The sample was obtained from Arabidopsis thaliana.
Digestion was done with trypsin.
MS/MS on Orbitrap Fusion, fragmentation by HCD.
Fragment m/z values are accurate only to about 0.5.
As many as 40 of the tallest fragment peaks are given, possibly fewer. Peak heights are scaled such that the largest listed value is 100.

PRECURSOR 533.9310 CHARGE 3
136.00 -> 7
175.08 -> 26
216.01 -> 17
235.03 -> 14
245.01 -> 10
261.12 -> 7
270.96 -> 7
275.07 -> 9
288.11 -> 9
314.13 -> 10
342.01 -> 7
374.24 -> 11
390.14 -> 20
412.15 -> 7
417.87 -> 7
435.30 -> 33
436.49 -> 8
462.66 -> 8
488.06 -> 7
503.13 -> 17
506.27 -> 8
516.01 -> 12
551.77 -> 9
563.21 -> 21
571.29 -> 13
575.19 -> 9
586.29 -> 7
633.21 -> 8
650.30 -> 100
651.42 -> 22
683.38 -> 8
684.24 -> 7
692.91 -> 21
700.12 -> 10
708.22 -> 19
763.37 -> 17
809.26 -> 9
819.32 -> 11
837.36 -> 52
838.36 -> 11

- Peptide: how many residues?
  It contains 14 residues.

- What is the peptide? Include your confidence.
  HPPSSSDEISQFLR
Probability correct: 0.99

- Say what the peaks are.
  175.08 = y1; 235.03 = b2; 288.11 = y2; 314.13 = b3-H2O; 435.30 = y3; 436.49 = y3 iso1; 488.06 = b5-H2O; 506.27 = b5; 563.21 = y4; 575.19 = b6-H2O; 633.21 = y5-NH3; 650.30 = y5; 651.42 = y5 iso1; 683.38 = y12(2+); 708.22 = b7; 763.37 = y6; 837.36 = b8; 838.36 = b8 iso1

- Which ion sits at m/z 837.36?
  Peak at m/z 837.36, assigned b8: the first 8 residues (HPPSSSDE), charge 1+.

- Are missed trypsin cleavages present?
  It has none.

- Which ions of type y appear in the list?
  y1, y2, y3, y4, y5, y6 and y12.